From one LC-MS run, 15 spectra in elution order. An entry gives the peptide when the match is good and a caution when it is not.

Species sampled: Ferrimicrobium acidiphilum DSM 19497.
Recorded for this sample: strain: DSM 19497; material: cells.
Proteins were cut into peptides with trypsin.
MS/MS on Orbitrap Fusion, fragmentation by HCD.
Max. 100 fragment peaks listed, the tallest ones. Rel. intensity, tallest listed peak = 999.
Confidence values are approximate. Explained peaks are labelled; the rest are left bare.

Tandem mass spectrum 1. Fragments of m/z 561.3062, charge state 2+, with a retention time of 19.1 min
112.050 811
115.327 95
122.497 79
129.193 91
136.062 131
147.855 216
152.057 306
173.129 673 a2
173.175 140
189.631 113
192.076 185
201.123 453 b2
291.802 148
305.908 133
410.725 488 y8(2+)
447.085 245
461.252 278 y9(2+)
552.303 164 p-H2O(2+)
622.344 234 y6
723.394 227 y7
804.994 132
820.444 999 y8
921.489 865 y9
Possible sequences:
#1 TVTPTATTTTK (prob. 0.90)
Modifications: none | Chemical formula: C47H84N12O19 | Bonds covered: 4 of 10 | From protein: DUF7507 domain-containing protein (FEAC_09300, A0A0D8FVB6) | Species: Ferrimicrobium acidiphilum | Observed mass: 1120.598 Da | Order not fixed by the main ion series: T1-V2, A6-K11

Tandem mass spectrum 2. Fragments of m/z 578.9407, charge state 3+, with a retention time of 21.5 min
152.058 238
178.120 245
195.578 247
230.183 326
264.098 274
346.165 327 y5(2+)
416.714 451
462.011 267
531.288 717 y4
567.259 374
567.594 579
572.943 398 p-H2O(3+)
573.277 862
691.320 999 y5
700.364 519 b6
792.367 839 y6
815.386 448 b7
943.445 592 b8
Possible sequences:
#1 VLRTDDDQTC[Carbamidomethyl]QEVR (prob. 0.90)
Modifications: carbamidomethylation on C10 | Chemical formula: C68H115N23O28S | Bonds covered: 5 of 13 | From protein: Serine hydroxymethyltransferase (glyA, A0A0D8FYN4) | Protein positions: 397-410 | Species: Ferrimicrobium acidiphilum | Observed mass: 1733.800 Da | Order not fixed by the main ion series: V1-D6, Q11-R14

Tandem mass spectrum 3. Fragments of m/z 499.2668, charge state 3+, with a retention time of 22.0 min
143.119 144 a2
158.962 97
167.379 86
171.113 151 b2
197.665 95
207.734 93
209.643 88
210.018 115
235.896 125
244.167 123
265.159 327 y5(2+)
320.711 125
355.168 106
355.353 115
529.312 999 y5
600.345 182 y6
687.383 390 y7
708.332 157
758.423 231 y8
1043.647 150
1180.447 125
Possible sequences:
#1 VAPSTPGQASAPIGSR (prob. 0.90)
Modifications: none | Chemical formula: C63H106N20O22 | Bonds covered: 5 of 15 | From protein: Uncharacterized protein (FEAC_24840, A0A0D8FRN5) | Protein positions: 71-86 | Species: Ferrimicrobium acidiphilum | Observed mass: 1494.779 Da | Order not fixed by the main ion series: V1-A2, P3-Q8, P12-R16

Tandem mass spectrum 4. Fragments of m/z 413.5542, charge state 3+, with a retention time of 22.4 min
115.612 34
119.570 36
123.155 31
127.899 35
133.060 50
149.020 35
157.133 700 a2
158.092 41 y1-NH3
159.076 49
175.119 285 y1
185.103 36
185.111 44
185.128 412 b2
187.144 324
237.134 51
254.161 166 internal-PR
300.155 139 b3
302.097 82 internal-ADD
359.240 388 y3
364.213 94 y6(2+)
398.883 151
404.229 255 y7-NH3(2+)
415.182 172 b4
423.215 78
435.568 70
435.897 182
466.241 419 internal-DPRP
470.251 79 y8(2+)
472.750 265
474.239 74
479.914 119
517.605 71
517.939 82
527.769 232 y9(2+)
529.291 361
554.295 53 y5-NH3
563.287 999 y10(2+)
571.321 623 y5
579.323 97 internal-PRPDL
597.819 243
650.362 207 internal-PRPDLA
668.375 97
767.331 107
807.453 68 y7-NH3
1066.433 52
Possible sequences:
#1 LADDPRPDLAR (prob. 0.99)
Modifications: none | Chemical formula: C52H87N17O18 | Bonds covered: 8 of 10 | From protein: Transketolase C-terminal domain-containing protein (FEAC_09690, A0A0D8FYA3) | Protein positions: 223-233 | Species: Ferrimicrobium acidiphilum | Observed mass: 1237.641 Da | Order not fixed by the main ion series: P7-D8, L9-A10

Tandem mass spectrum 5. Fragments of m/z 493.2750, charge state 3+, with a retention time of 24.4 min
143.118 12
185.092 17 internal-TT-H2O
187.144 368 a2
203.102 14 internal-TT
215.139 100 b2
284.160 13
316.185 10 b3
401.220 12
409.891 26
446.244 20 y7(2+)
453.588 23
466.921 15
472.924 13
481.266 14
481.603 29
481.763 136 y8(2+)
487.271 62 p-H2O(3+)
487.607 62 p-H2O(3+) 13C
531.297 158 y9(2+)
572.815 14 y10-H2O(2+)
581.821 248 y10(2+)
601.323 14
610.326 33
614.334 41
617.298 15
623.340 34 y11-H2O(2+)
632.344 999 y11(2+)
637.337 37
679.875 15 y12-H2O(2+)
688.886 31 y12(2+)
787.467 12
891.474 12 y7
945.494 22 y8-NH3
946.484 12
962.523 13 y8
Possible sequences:
#1 TLTTVANSYVRPR (prob. 0.99)
Modifications: none | Chemical formula: C64H108N20O20 | Bonds covered: 6 of 12 | From protein: Acetophenone carboxylase gamma subunit (apc3, A0A0D8FV97) | Protein positions: 206-218 | Species: Ferrimicrobium acidiphilum | Observed mass: 1476.803 Da | Order not fixed by the main ion series: N7-R13

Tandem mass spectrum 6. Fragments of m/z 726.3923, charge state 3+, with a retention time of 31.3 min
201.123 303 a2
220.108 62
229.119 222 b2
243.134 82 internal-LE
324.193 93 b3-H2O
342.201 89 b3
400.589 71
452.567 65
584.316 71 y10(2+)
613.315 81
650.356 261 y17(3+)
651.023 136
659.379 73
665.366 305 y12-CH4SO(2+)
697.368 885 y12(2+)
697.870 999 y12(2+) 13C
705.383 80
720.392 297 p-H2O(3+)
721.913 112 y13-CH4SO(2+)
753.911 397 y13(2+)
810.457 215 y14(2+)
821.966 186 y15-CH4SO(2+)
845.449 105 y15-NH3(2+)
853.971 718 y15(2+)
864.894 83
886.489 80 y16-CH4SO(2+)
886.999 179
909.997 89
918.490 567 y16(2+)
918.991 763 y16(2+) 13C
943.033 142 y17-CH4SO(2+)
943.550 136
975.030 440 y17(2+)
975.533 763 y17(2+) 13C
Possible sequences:
#1 EVLESLLPEHRPIGEALM[Oxidation]K (prob. 0.90)
Modifications: oxidation on M18 | Chemical formula: C96H161N25O30S | Bonds covered: 7 of 18 | From protein: Uncharacterized protein (FEAC_02540, A0A0D8FYU5) | Protein positions: 180-198 | Species: Ferrimicrobium acidiphilum | Observed mass: 2176.155 Da | Order not fixed by the main ion series: E1-V2, P8-E9, H10-K19

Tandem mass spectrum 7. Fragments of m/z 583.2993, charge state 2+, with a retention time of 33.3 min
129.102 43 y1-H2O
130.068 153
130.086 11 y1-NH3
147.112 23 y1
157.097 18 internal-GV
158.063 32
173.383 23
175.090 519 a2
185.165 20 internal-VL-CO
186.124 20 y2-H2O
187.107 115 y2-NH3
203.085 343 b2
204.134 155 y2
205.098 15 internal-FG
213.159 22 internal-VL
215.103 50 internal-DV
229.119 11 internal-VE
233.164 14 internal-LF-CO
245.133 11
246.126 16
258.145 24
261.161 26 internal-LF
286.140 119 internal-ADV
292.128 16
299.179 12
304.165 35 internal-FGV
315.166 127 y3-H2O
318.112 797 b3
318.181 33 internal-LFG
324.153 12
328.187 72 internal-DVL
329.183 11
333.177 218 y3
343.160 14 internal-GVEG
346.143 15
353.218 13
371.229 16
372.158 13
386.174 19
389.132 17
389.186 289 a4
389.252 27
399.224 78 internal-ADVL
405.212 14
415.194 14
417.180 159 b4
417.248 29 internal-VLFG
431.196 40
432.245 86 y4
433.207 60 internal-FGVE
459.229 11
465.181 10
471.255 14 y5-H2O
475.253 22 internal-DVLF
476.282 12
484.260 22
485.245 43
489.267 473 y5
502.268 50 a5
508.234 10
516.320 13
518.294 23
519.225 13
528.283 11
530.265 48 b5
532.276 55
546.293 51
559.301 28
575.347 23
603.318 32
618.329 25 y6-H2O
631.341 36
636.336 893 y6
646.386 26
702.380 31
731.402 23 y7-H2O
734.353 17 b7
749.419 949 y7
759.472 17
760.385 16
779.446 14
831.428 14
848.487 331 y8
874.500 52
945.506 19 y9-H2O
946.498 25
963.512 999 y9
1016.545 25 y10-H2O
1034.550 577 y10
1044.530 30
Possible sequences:
#1 MADVLFGVEGK (prob. 0.99)
Modifications: none | Chemical formula: C52H84N12O16S | Bonds covered: 10 of 10 | From protein: Proline--tRNA ligase (proS, A0A0D8FWE4) | Protein positions: 89-99 | Species: Ferrimicrobium acidiphilum | Observed mass: 1164.584 Da | Order not fixed by the main ion series: none

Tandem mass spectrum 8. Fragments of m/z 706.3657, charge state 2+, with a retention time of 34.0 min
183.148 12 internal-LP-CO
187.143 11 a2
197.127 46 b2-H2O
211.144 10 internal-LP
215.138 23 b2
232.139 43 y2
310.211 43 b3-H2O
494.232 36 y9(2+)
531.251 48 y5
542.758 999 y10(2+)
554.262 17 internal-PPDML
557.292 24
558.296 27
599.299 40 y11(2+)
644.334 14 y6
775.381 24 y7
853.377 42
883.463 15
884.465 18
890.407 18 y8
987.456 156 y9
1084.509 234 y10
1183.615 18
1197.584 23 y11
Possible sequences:
#1 ITLPPDMLPSDGR (prob. 0.99)
Modifications: none | Chemical formula: C61H102N16O20S | Bonds covered: 8 of 12 | From protein: Phosphoserine aminotransferase (serC, A0A0D8FYL1) | Protein positions: 7-19 | Species: Ferrimicrobium acidiphilum | Observed mass: 1410.717 Da | Order not fixed by the main ion series: I1-T2, P9-D11, G12-R13

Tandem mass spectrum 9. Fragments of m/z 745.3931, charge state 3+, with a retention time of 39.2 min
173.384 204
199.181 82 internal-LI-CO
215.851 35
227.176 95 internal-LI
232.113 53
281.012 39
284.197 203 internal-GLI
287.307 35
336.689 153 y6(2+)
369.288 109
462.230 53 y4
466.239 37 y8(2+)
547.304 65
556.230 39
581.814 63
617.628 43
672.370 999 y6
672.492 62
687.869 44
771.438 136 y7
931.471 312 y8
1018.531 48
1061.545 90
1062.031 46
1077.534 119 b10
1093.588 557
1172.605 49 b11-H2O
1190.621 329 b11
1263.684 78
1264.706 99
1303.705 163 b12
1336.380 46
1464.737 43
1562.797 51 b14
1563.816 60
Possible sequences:
#1 ISFYIAHTSGLIC[Carbamidomethyl]VPLTGER (prob. 0.90)
Modifications: carbamidomethylation on C13 | Chemical formula: C101H160N26O29S | Bonds covered: 6 of 19 | From protein: Riboflavin biosynthesis protein RibBA (ribBA, A0A0D8FSS6) | Protein positions: 45-64 | Species: Ferrimicrobium acidiphilum | Observed mass: 2233.157 Da | Order not fixed by the main ion series: I1-G10, P15-L16, T17-R20

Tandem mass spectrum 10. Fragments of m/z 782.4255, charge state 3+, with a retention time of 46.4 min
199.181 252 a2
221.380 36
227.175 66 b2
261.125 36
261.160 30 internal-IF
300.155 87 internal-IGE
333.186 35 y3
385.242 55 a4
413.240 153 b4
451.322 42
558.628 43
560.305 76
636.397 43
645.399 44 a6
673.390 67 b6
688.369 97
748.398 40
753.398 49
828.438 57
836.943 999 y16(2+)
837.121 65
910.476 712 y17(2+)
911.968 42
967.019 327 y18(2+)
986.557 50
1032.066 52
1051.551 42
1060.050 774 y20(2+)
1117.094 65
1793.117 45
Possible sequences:
#1 LIGEIFPAGVFNVVLGDRDTGR (prob. 0.60)
#2 anything else (prob. 0.40)
Observed mass: 2344.255 Da

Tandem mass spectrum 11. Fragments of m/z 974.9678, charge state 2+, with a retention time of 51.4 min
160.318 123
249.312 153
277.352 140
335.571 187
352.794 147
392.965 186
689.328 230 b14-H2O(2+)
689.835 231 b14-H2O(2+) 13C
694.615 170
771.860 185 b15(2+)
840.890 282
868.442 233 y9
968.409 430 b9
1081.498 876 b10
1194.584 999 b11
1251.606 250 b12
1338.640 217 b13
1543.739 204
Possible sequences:
#1 DHPEVDFGALLGSGFSSLT (prob. 0.90)
Modifications: none | Chemical formula: C87H129N21O30 | Bonds covered: 6 of 18 | From protein: Peptide chain release factor 3 (prfC, A0A0D8FVX0) | Protein positions: 517-535 | Species: Ferrimicrobium acidiphilum | Observed mass: 1947.921 Da | Order not fixed by the main ion series: D1-A9, G14-F15, S16-T19

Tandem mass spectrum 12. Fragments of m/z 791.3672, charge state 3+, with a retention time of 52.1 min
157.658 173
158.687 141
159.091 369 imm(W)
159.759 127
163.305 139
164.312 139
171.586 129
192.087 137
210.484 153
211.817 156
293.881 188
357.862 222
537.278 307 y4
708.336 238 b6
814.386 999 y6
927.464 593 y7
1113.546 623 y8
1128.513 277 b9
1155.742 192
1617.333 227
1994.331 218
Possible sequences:
#1 M[Oxidation]TFIQAYEQMWLNYTNFR (prob. 0.90)
Modifications: oxidation on M1 | Chemical formula: C109H154N26O30S2 | Bonds covered: 6 of 17 | From protein: Inner membrane protein YhaH (yhaH, A0A0D8FQV8) | Protein positions: 1-18 | Species: Ferrimicrobium acidiphilum | Observed mass: 2371.080 Da | Order not fixed by the main ion series: M1-A6, Y7-Q9, N13-Y14, T15-R18

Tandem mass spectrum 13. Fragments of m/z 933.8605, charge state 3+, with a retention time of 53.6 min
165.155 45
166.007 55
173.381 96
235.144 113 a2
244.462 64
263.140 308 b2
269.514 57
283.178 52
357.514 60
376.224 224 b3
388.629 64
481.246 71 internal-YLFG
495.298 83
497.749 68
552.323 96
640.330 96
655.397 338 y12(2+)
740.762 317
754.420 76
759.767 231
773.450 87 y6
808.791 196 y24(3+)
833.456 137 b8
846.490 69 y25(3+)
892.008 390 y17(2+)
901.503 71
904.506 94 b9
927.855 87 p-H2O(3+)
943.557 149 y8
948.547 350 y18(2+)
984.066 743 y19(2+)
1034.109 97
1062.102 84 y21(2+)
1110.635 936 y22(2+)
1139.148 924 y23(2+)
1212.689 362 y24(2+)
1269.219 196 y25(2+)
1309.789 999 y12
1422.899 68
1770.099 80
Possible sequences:
#1 VYLFGPGVALGESSIPAVVAVLEDLRK (prob. 0.90)
Modifications: none | Chemical formula: C130H211N31O37 | Bonds covered: 11 of 26 | From protein: DsrE/DsrF-like family protein (FEAC_21730, A0A0D8FUZ8) | Protein positions: 38-64 | Species: Ferrimicrobium acidiphilum | Observed mass: 2798.560 Da | Order not fixed by the main ion series: V1-Y2, G7-V8, G11-I15, P16-V19, A20-V21, L22-K27

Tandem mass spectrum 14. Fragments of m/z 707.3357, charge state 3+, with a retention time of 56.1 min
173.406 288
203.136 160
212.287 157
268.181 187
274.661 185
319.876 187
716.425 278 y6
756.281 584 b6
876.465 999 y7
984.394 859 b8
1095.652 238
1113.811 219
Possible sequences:
#1 HAMDDWIDFLC[Carbamidomethyl]TILVDR (prob. 0.90)
Modifications: carbamidomethylation on C11 | Chemical formula: C94H142N24O28S2 | Bonds covered: 4 of 16 | From protein: HTH-type transcriptional repressor KstR2 (kstR21, A0A0D8FVG8) | Protein positions: 129-145 | Species: Ferrimicrobium acidiphilum | Observed mass: 2118.985 Da | Order not fixed by the main ion series: H1-W6, I7-D8, F9-L10, T12-R17

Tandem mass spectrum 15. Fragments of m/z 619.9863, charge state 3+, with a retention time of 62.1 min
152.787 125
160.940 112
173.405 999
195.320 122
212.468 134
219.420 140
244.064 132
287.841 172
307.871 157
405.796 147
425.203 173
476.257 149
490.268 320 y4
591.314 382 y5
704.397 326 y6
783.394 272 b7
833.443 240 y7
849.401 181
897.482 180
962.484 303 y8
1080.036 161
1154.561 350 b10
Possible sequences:
#1 C[Carbamidomethyl]PLPALMIEELTSIDR (prob. 0.90)
Modifications: carbamidomethylation on C1 | Chemical formula: C80H136N20O26S2 | Bonds covered: 6 of 15 | From protein: Adenylosuccinate lyase (purB, A0A0D8FWF8) | Protein positions: 403-418 | Species: Ferrimicrobium acidiphilum | Observed mass: 1856.937 Da | Order not fixed by the main ion series: C1-M7, S13-R16